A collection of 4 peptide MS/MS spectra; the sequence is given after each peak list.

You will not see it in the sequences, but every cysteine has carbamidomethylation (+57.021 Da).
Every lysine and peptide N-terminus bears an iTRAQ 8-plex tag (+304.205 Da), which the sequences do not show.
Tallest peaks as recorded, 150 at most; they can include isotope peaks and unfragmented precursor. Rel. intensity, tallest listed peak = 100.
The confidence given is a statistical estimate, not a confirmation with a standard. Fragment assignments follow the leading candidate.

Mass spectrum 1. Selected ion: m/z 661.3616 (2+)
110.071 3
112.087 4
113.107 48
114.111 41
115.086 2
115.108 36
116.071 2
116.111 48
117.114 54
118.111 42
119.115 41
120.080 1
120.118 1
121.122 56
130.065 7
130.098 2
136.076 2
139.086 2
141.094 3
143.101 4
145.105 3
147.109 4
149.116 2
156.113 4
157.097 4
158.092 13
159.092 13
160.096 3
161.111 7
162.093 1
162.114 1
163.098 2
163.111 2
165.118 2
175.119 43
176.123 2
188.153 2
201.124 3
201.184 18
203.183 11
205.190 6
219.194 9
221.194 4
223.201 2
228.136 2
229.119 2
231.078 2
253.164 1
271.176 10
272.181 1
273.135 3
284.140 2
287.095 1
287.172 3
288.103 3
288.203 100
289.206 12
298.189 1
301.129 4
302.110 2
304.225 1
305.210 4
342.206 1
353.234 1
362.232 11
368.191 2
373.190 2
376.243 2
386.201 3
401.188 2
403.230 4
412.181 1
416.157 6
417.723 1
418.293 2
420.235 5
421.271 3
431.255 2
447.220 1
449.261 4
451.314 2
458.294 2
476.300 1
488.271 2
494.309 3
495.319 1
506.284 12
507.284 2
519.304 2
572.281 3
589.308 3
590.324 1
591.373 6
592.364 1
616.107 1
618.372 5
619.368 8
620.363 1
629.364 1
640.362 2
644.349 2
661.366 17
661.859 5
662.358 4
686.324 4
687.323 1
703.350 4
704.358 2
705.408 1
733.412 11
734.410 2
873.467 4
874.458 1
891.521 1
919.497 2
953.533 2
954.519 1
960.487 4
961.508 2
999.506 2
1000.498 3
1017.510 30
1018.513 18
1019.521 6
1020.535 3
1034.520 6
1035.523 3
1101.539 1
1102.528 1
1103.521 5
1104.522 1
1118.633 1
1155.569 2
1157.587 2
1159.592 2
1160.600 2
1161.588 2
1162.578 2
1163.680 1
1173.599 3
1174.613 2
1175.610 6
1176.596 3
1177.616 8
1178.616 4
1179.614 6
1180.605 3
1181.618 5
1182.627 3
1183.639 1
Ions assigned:
| m/z | ion |
|---|---|
| 112.087 | R-NH3 immonium |
| 113.107 | reporter ion |
| 114.111 | reporter ion |
| 115.108 | reporter ion |
| 116.111 | reporter ion |
| 117.114 | reporter ion |
| 118.111 | reporter ion |
| 119.115 | reporter ion |
| 120.118 | reporter ion |
| 121.122 | reporter ion |
| 158.092 | y1-NH3 |
| 159.092 | W immonium |
| 160.096 | W immonium 13C |
| 175.119 | y1 |
| 176.123 | y1 13C |
| 201.124 | internal-DL-CO |
| 228.136 | internal-IN |
| 229.119 | internal-DL |
| 271.176 | y2-NH3 |
| 272.181 | y2-NH3 13C |
| 273.135 | internal-NW-CO |
| 288.203 | y2 |
| 289.206 | y2 13C |
| 301.129 | internal-NW |
| 302.110 | internal-WD |
| 305.210 | intact tag |
| 362.232 | b1 |
| 386.201 | y3-NH3 |
| 403.230 | y3 |
| 416.157 | internal-NWD |
| 421.271 | a2 |
| 431.255 | b2-H2O |
| 449.261 | b2 |
| 488.271 | b3-H2O |
| 506.284 | b3 |
| 507.284 | b3 13C |
| 572.281 | y4-NH3 |
| 589.308 | y4 |
| 591.373 | a4 |
| 619.368 | b4 |
| 686.324 | y5-NH3 |
| 687.323 | y5-NH3 13C |
| 703.350 | y5 |
| 704.358 | y5 13C |
| 733.412 | b5 |
| 734.410 | b5 13C |
| 873.467 | y7 |
| 919.497 | b6 |
| 960.487 | y8 |
| 1034.520 | b7 |
| 1035.523 | b7 13C |
Potential peptides:
- GSGINWDLR - almost certain, 99%
Precursor mass error: -0.5 ppm
Order taken from the database: none

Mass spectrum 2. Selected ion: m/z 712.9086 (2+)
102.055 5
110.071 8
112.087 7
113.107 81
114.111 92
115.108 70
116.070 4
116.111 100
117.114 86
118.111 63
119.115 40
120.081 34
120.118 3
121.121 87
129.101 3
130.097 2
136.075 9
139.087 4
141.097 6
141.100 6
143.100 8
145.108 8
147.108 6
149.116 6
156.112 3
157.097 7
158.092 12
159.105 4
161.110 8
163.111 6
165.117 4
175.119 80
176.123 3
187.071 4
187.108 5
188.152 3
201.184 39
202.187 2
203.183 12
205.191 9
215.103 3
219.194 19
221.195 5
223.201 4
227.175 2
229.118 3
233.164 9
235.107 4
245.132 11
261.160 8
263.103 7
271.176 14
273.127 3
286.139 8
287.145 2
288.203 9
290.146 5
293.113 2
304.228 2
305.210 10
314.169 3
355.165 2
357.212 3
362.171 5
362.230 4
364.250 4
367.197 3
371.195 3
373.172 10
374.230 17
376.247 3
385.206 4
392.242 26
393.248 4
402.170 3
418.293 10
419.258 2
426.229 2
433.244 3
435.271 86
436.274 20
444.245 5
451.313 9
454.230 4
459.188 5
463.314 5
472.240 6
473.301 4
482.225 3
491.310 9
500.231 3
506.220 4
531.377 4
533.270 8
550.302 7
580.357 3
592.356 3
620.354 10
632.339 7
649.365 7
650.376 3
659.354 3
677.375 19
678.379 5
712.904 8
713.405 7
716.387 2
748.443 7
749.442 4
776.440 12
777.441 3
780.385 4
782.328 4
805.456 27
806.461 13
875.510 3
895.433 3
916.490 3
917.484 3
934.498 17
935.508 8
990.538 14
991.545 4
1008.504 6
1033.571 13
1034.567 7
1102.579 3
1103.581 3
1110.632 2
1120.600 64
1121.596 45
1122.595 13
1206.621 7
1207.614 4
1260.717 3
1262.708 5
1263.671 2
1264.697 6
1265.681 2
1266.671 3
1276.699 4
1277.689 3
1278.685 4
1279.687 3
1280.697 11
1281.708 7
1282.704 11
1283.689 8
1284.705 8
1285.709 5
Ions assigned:
| m/z | ion |
|---|---|
| 102.055 | E immonium |
| 112.087 | R-NH3 immonium |
| 113.107 | reporter ion |
| 114.111 | reporter ion |
| 115.108 | reporter ion |
| 116.111 | reporter ion |
| 117.114 | reporter ion |
| 118.111 | reporter ion |
| 119.115 | reporter ion |
| 120.118 | reporter ion |
| 121.121 | reporter ion |
| 129.101 | internal-GV-CO |
| 157.097 | internal-GV |
| 158.092 | y1-NH3 |
| 175.119 | y1 |
| 176.123 | y1 13C |
| 187.071 | internal-EG |
| 187.108 | internal-VD-CO |
| 215.103 | internal-VD |
| 229.118 | internal-VE |
| 233.164 | internal-FL-CO |
| 235.107 | internal-DF-CO |
| 261.160 | internal-FL |
| 263.103 | internal-DF |
| 271.176 | y2-NH3 |
| 286.139 | internal-VEG |
| 287.145 | internal-VEG 13C |
| 288.203 | y2 |
| 305.210 | intact tag |
| 314.169 | internal-VVD |
| 362.171 | internal-VDF |
| 364.250 | a1 |
| 385.206 | internal-VEGV |
| 392.242 | b1 |
| 393.248 | b1 13C |
| 435.271 | y3 |
| 436.274 | y3 13C |
| 463.314 | a2 |
| 473.301 | b2-H2O |
| 491.310 | b2 |
| 533.270 | y4-NH3 |
| 550.302 | y4 |
| 592.356 | a3 |
| 620.354 | b3 |
| 632.339 | y5-NH3 |
| 649.365 | y5 |
| 677.375 | b4 |
| 678.379 | b4 13C |
| 712.904 | p++ |
| 713.405 | p++ 13C |
| 748.443 | y6 |
| 749.442 | y6 13C |
| 776.440 | b5 |
| 777.441 | b5 13C |
| 805.456 | y7 |
| 806.461 | y7 13C |
| 875.510 | b6 |
| 916.490 | y8-H2O |
| 934.498 | y8 |
| 935.508 | y8 13C |
| 990.538 | b7 |
| 991.545 | b7 13C |
| 1033.571 | y9 |
| 1034.567 | y9 13C |
Potential peptides:
- SVEGVVDFLR - almost certain, 99%
Precursor mass error: +3.4 ppm
Order taken from the database: none

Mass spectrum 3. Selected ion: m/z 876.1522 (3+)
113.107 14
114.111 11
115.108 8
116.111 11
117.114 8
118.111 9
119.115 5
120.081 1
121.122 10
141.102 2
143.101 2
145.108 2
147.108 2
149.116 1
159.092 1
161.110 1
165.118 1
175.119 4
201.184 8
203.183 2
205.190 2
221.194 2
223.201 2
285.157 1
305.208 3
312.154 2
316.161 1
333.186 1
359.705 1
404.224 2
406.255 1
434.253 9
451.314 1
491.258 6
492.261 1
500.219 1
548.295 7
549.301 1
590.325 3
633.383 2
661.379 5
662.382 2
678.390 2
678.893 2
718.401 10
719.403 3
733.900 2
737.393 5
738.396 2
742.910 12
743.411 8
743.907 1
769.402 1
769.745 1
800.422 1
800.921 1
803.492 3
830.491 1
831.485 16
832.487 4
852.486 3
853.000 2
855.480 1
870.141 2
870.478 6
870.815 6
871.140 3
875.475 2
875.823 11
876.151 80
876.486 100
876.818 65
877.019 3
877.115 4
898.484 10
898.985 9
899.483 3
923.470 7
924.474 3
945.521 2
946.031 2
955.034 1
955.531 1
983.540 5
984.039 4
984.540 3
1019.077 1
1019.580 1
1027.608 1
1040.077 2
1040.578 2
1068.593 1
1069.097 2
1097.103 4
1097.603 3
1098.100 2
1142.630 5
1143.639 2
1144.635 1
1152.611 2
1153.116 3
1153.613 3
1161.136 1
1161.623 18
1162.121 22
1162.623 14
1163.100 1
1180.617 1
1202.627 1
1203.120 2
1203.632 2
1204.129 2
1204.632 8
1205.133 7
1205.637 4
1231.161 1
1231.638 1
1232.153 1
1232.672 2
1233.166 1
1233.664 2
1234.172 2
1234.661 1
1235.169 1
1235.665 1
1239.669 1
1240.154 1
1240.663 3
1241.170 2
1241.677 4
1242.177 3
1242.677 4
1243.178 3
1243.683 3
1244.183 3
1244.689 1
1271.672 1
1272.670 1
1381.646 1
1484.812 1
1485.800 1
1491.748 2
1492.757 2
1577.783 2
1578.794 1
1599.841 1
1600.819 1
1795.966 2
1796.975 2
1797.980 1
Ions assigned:
| m/z | ion |
|---|---|
| 113.107 | reporter ion |
| 114.111 | reporter ion |
| 115.108 | reporter ion |
| 116.111 | reporter ion |
| 117.114 | reporter ion |
| 118.111 | reporter ion |
| 119.115 | reporter ion |
| 121.122 | reporter ion |
| 159.092 | W immonium |
| 175.119 | y1 |
| 285.157 | internal-NLG |
| 312.154 | internal-PVD |
| 316.161 | y3-NH3 |
| 333.186 | y3 |
| 404.224 | y4 |
| 406.255 | a1 |
| 434.253 | b1 |
| 491.258 | y5 |
| 492.261 | y5 13C |
| 548.295 | b2 |
| 549.301 | b2 13C |
| 590.325 | y6 |
| 633.383 | a3 |
| 661.379 | b3 |
| 662.382 | b3 13C |
| 678.390 | y9++ |
| 678.893 | y9++ 13C |
| 718.401 | b4 |
| 719.403 | b4 13C |
| 733.900 | y10-H2O++ |
| 737.393 | y7 |
| 738.396 | y7 13C |
| 742.910 | y10++ |
| 743.411 | y10++ 13C |
| 743.907 | y10++ 13C2 |
| 800.422 | y11++ |
| 800.921 | y11++ 13C |
| 803.492 | a5 |
| 831.485 | b5 |
| 832.487 | b5 13C |
| 852.486 | b10++ |
| 870.141 | p-H2O+++ |
| 870.478 | p-NH3+++ |
| 870.815 | p-NH3+++ 13C |
| 876.151 | p+++ |
| 876.486 | p+++ 13C |
| 876.818 | p+++ 13C2 |
| 898.484 | y13++ |
| 898.985 | y13++ 13C |
| 899.483 | y13++ 13C2 |
| 923.470 | y8 |
| 924.474 | y8 13C |
| 945.521 | b11++ |
| 946.031 | b11++ 13C |
| 955.034 | y14++ |
| 955.531 | y14++ 13C |
| 983.540 | y15++ |
| 984.039 | y15++ 13C |
| 984.540 | y15++ 13C2 |
| 1019.077 | b12++ |
| 1019.580 | b12++ 13C |
| 1027.608 | b7 |
| 1040.077 | y16++ |
| 1040.578 | y16++ 13C |
| 1068.593 | b13++ |
| 1069.097 | b13++ 13C |
| 1097.103 | y17++ |
| 1097.603 | y17++ 13C |
| 1098.100 | y17++ 13C2 |
| 1142.630 | b8 |
| 1143.639 | b8 13C |
| 1144.635 | b8 13C2 |
| 1243.683 | a9 |
| 1244.689 | a9 13C |
| 1271.672 | b9 |
| 1272.670 | b9 13C |
| 1484.812 | y10 |
| 1599.841 | y11 |
| 1795.966 | y13 |
| 1796.975 | y13 13C |
| 1797.980 | y13 13C2 |
Potential peptides:
- ENLGLPVDEKWFVSAGTR - almost certain, 99%
Precursor mass error: -1.1 ppm
Order taken from the database: P6-V7, G16-T17

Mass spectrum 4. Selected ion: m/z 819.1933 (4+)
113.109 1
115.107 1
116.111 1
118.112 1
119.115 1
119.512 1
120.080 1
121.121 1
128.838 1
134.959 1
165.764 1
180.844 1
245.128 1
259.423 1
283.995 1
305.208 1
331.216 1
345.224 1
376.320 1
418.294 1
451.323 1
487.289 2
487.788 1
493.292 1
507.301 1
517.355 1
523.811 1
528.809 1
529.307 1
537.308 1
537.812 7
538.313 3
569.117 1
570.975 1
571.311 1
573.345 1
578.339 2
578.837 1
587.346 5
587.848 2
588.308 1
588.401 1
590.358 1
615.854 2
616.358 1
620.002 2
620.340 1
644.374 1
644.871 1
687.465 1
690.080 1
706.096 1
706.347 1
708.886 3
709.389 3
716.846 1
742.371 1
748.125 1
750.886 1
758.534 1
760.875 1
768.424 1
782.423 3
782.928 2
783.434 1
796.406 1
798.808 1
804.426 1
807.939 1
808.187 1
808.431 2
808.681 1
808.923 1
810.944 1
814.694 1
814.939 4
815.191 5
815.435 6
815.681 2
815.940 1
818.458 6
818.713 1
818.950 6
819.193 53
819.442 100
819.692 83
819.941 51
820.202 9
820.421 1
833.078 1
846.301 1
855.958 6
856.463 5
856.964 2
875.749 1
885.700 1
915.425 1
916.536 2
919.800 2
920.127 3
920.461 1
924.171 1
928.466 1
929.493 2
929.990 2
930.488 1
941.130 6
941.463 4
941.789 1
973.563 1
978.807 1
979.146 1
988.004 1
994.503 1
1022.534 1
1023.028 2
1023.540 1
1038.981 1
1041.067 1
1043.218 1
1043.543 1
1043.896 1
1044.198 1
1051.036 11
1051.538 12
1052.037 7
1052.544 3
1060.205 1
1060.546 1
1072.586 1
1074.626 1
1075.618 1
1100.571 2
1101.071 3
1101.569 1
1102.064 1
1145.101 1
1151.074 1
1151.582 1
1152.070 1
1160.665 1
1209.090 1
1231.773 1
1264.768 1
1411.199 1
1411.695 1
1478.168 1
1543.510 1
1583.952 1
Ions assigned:
| m/z | ion |
|---|---|
| 113.109 | reporter ion |
| 115.107 | reporter ion |
| 116.111 | reporter ion |
| 118.112 | reporter ion |
| 119.115 | reporter ion |
| 121.121 | reporter ion |
| 245.128 | internal-FP |
| 345.224 | y3 |
| 487.289 | b6++ |
| 487.788 | b6++ 13C |
| 493.292 | y8++ |
| 528.809 | b7-H2O++ |
| 529.307 | b7-H2O++ 13C |
| 537.812 | b7++ |
| 538.313 | b7++ 13C |
| 570.975 | y15+++ |
| 571.311 | y15+++ 13C |
| 578.339 | b8-H2O++ |
| 578.837 | b8-H2O++ 13C |
| 587.346 | b8++ |
| 587.848 | b8++ 13C |
| 615.854 | b9++ |
| 616.358 | b9++ 13C |
| 620.002 | y16+++ |
| 620.340 | y16+++ 13C |
| 644.374 | b10++ |
| 644.871 | b10++ 13C |
| 708.886 | b11++ |
| 709.389 | b11++ 13C |
| 750.886 | y13++ |
| 782.423 | b12++ |
| 782.928 | b12++ 13C |
| 783.434 | b12++ 13C2 |
| 814.694 | p-H2O++++ |
| 814.939 | p-NH3++++ |
| 815.191 | p-NH3++++ 13C |
| 815.435 | p-NH3++++ 13C2 |
| 815.681 | p-NH3++++ 13C3 |
| 819.193 | p++++ |
| 819.442 | p++++ 13C |
| 819.692 | p++++ 13C2 |
| 819.941 | p++++ 13C3 |
| 855.958 | y15++ |
| 856.463 | y15++ 13C |
| 856.964 | y15++ 13C2 |
| 929.493 | y16++ |
| 929.990 | y16++ 13C |
| 930.488 | y16++ 13C2 |
| 973.563 | b6 |
| 1022.534 | y18++ |
| 1023.028 | y18++ 13C |
| 1051.036 | y19++ |
| 1051.538 | y19++ 13C |
| 1052.037 | y19++ 13C2 |
| 1052.544 | y19++ 13C3 |
| 1074.626 | b7 |
| 1100.571 | y20++ |
| 1101.071 | y20++ 13C |
| 1101.569 | y20++ 13C2 |
| 1102.064 | y20++ 13C3 |
| 1145.101 | b19++ |
Potential peptides:
- RVPTTNTVGGEFPLNQTGDLLREEIGR - highly likely, 90%
Precursor mass error: +0.6 ppm
Order taken from the database: R1-N6, P13-L14, N15-D19, L20-E24, I25-R27

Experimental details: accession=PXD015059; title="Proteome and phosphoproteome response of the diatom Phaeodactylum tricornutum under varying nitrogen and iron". The analysed material came from Phaeodactylum tricornutum. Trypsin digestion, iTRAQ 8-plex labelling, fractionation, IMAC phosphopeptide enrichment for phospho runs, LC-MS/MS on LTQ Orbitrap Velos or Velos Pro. Enzyme: trypsin. The instrument in this experiment was LTQ Orbitrap Velos.